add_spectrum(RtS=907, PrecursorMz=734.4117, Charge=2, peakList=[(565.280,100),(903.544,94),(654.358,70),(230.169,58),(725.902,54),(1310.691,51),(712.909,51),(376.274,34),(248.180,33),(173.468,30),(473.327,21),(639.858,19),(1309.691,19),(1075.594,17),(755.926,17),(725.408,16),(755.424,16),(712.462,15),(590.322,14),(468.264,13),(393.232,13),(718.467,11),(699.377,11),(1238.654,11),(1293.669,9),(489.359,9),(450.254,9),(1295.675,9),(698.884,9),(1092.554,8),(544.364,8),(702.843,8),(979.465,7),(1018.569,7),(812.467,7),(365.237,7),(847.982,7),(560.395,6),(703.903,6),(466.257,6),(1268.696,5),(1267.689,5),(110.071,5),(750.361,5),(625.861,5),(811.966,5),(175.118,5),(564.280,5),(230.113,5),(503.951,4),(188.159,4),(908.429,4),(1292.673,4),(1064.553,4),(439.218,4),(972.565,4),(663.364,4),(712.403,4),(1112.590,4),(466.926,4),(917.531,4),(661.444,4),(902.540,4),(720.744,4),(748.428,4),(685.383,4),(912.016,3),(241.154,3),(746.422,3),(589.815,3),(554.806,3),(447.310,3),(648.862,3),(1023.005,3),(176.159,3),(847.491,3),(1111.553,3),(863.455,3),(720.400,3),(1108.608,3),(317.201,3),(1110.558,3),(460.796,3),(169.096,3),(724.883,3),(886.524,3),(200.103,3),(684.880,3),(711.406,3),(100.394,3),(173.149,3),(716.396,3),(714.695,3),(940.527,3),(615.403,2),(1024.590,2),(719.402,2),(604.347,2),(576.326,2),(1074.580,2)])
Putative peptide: [TMT6plex]-YGN[Deamidated]GQGTALK[TMT6plex]
Reliability: firm, 99%
Other candidates: none found
Mods: a TMT 6/10/11-plex tag on the N-terminus, deamidation on N3 and a TMT 6/10/11-plex tag on K10
Calculated mass: 1466.8135 Da
Precursor error: -3.2 ppm
Cleavages seen: 8 of 9
Protein: Glutaminase-like protein (CTHT_0062180, G0SE26)
Residues: 183-192
Species: Chaetomium thermophilum
Measured neutral mass: 1466.809 Da
Order not fixed by the main ion series: G4-Q5
Peak annotations: 230.11 -> int(GTA), 230.17 -> cleaved tag, 365.24 -> a(1), 376.27 -> y(1), 393.23 -> b(1), 450.25 -> b(2), 489.36 -> y(2), 560.40 -> y(3), 565.28 -> b(3), 661.44 -> y(4), 718.47 -> y(5), 725.41 -> p-H2O²⁺, 725.90 -> p-NH3²⁺, 750.36 -> b(5), 886.52 -> y(7)-NH3, 903.54 -> y(7), 908.43 -> b(7), 979.47 -> b(8), 1018.57 -> y(8), 1064.55 -> a(9), 1075.59 -> y(9), 1092.55 -> b(9)

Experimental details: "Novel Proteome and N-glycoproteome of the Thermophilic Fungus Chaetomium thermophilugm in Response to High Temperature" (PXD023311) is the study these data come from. Species: Thermochaetoides thermophila. Recorded for this sample: strain: CGMCC 3.17990; material: mycelium; medium: CCM medium; time: 3 days growth; temperature: 30, 50 and 55 °C mixed in one TMT set; fraction: 17. Cleaved with trypsin. Spectra were recorded on Q Exactive Plus using HCD fragmentation.